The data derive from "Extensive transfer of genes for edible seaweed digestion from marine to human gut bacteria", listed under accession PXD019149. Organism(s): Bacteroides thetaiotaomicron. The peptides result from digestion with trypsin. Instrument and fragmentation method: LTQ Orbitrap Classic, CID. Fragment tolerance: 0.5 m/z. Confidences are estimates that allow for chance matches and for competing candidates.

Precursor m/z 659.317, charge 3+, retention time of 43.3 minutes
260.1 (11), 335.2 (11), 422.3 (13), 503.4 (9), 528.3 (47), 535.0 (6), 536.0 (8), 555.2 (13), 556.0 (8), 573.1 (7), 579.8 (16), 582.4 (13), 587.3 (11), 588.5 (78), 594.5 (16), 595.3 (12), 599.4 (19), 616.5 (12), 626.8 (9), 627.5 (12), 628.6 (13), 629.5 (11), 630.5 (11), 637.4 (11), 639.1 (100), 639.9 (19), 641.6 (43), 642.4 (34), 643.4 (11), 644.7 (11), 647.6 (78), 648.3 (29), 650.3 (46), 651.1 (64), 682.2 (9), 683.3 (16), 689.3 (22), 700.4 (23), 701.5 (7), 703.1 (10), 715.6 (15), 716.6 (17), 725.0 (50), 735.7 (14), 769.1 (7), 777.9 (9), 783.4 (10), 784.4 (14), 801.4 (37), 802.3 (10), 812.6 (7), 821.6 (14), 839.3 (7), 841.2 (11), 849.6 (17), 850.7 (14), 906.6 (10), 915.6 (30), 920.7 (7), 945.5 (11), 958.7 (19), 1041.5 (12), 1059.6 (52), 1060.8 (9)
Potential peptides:
1) ADNQVATTPASANAELSGMK 0.99
Modifications: none
Intensity explained: 45%
Bond coverage: 9 of 19
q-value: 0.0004
Observed mass: 1974.929 Da
Identified fragments:
335.2: y3
422.3: y4
849.6: y8
920.7: y9
588.5: y12^2+
639.1: y13^2+
689.3: y14^2+
725.0: y15^2+
528.3: b5
599.4: b6
700.4: b7
801.4: b8
777.9: b16^2+
821.6: b17^2+
915.6: b19^2+
260.1: y2-H2O
582.4: b6-NH3
683.3: b7-NH3
783.4: b8-H2O
784.4: b8-NH3
769.1: b16-H2O^2+
812.6: b17-H2O^2+
906.6: b19-H2O^2+
701.5: b7 isotope
802.3: b8 isotope